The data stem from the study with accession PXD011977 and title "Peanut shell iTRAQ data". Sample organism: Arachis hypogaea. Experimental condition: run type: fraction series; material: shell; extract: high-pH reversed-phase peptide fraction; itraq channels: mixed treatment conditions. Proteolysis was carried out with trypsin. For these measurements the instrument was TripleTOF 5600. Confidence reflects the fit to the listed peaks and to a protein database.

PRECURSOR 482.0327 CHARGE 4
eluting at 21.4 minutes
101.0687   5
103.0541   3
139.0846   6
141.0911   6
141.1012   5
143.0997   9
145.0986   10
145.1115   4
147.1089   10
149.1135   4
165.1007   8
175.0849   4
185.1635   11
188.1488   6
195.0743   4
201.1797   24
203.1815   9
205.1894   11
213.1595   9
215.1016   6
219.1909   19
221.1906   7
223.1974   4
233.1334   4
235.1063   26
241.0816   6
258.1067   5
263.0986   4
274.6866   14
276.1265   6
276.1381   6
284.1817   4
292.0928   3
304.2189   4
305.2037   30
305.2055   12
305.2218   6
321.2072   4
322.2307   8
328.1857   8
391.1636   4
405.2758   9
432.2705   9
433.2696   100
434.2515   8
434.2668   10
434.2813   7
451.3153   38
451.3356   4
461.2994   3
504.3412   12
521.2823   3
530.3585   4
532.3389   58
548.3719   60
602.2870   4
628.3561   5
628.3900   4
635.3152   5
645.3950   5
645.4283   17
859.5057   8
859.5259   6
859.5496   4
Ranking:
* (+304.21)-QVLVDFQENPK(+304.21)	high, 99%
Modified residues: an iTRAQ 8-plex tag on the N-terminus and an iTRAQ 8-plex tag on K11 | Chemical formula: C73[13C]14H141N21[15N]2O25 | Theoretical neutral mass: 1924.0879 Da | Explained intensity: 51% | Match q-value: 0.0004 | Neutral mass: 1924.102 Da
Matched peaks:
451.32  y_1
548.37  y_2
274.69  y_2++
433.27  b_1
532.34  b_2
645.43  b_3
859.53  b_5
530.36  y_2-H2O
645.40  y_3-NH3
628.39  b_3-NH3
405.28  a_1
504.34  a_2
185.16  int. VL-CO
213.16  int. VL
215.10  int. VD
258.11  int. QE
328.19  int. LVD
391.16  int. DFQ